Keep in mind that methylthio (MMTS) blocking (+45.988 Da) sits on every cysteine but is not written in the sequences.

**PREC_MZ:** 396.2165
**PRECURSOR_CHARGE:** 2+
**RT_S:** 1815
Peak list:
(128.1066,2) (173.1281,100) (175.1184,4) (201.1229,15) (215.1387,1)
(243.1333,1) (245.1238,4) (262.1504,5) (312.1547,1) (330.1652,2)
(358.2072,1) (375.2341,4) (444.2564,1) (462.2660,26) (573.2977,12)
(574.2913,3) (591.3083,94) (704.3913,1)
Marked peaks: 173.1281 is a2+ | 175.1184 is y1+ | 201.1229 is b2+ | 215.1387 is IE-CO internal | 243.1333 is IE internal | 245.1238 is y2-NH3+ | 262.1504 is y2+ | 312.1547 is b3-H2O+ | 330.1652 is b3+ | 358.2072 is y3-NH3+ | 375.2341 is y3+ | 444.2564 is y4-H2O+ | 462.2660 is y4+ | 573.2977 is y5-H2O+ | 591.3083 is y5+ | 704.3913 is y6+
ID: SIESLSR [85%]; or SLESLSR [15%]
I/L variants: identical fragment masses.
Elemental formula: C32H58N10O13
Monoisotopic mass: 790.4185 Da
Error: -0.0 ppm
Matched intensity: 98%
Order taken from the database: none

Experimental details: Proteins were cut into peptides with trypsin. MS2 fragmentation method: HCD.